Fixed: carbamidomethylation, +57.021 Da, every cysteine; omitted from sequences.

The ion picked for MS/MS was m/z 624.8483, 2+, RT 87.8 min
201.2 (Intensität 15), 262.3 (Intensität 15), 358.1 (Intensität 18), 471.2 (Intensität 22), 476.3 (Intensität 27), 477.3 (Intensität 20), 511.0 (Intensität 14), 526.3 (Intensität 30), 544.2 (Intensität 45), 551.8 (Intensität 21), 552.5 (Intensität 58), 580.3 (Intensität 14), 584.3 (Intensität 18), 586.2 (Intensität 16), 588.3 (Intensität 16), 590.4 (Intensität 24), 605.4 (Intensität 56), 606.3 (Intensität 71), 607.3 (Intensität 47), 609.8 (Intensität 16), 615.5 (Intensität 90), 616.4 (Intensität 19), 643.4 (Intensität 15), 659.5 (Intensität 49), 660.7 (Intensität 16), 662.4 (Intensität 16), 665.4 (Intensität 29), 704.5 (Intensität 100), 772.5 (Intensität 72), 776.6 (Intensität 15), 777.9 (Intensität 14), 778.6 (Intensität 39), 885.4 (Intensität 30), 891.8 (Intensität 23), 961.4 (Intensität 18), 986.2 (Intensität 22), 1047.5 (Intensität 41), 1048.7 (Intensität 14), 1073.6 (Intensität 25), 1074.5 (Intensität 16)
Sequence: DLEIINQELR(+6)
Certainty: tentative
Other contenders: none in contention
Neutral mass: 1247.682 Da
What each peak is:
201.2 (Intensität 15) a2, 262.3 (Intensität 15) unassigned, 358.1 (Intensität 18) b3, 471.2 (Intensität 22) b4, 476.3 (Intensität 27) unassigned, 477.3 (Intensität 20) unassigned, 511.0 (Intensität 14) y8²⁺, 526.3 (Intensität 30) unassigned, 544.2 (Intensität 45) unassigned, 551.8 (Intensität 21) unassigned, 552.5 (Intensität 58) unassigned, 580.3 (Intensität 14) unassigned, 584.3 (Intensität 18) b5, 586.2 (Intensität 16) unassigned, 588.3 (Intensität 16) unassigned, 590.4 (Intensität 24) unassigned, 605.4 (Intensität 56) unassigned, 606.3 (Intensität 71) unassigned, 607.3 (Intensität 47) unassigned, 609.8 (Intensität 16) unassigned, 615.5 (Intensität 90) p-H2O²⁺, 616.4 (Intensität 19) unassigned, 643.4 (Intensität 15) unassigned, 659.5 (Intensität 49) unassigned, 660.7 (Intensität 16) unassigned, 662.4 (Intensität 16) unassigned, 665.4 (Intensität 29) y5, 704.5 (Intensität 100) unassigned, 772.5 (Intensität 72) unassigned, 776.6 (Intensität 15) unassigned, 777.9 (Intensität 14) unassigned, 778.6 (Intensität 39) y6, 885.4 (Intensität 30) unassigned, 891.8 (Intensität 23) unassigned, 961.4 (Intensität 18) unassigned, 986.2 (Intensität 22) unassigned, 1047.5 (Intensität 41) unassigned, 1048.7 (Intensität 14) unassigned, 1073.6 (Intensität 25) unassigned, 1074.5 (Intensität 16) unassigned

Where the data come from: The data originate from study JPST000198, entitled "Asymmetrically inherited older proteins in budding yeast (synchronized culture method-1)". The analysed material came from Saccharomyces cerevisiae. Sample details: material: daughter cells; treatment: alpha-factor synchronization; time: one cell cycle after G1 release; fraction: fraction 1. Digestion protease: trypsin. Recorded on LTQ Orbitrap. Fragment masses are of low resolution, good to about 0.5 m/z.